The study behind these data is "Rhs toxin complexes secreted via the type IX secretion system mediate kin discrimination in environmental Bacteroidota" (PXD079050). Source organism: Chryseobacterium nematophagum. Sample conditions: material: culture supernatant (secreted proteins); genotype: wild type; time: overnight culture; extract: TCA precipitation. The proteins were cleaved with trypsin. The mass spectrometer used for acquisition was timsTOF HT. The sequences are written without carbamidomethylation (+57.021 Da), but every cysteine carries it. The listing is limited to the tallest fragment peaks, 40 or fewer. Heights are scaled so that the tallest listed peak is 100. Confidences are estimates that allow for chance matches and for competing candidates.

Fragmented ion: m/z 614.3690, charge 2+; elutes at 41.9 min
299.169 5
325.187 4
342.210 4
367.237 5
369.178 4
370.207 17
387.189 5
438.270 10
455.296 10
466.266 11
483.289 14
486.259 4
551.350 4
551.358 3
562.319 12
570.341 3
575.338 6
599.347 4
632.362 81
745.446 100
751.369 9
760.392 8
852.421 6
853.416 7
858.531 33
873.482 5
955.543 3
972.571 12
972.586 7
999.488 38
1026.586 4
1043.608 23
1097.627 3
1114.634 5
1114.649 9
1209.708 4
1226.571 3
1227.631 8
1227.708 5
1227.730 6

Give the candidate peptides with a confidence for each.
LAANLIGSEIVK
Est. probability: 99%

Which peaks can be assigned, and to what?
575.338 (y5) | 632.362 (y6) | 745.446 (y7) | 858.531 (y8) | 972.571 (y9) | 1043.608 (y10) | 1114.649 (y11) | 370.207 (b4) | 483.289 (b5) | 955.543 (y9-NH3) | 1026.586 (y10-NH3) | 1097.627 (y11-NH3) | 466.266 (b5-NH3) | 342.210 (a4) | 455.296 (a5) | 1227.730 (precursor) | 299.169 (int. ANL) | 387.189 (int. IGSE)

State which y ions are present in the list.
y5, y6, y7, y8, y9, y10 and y11.

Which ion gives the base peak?
The annotation at m/z 745.446 is y7, which stands for the last 7 residues (IGSEIVK), charge 1+.

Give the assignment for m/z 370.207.
m/z 370.207 corresponds to b4, i.e. the first 4 residues (LAAN), charge 1+.

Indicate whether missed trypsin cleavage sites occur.
None present.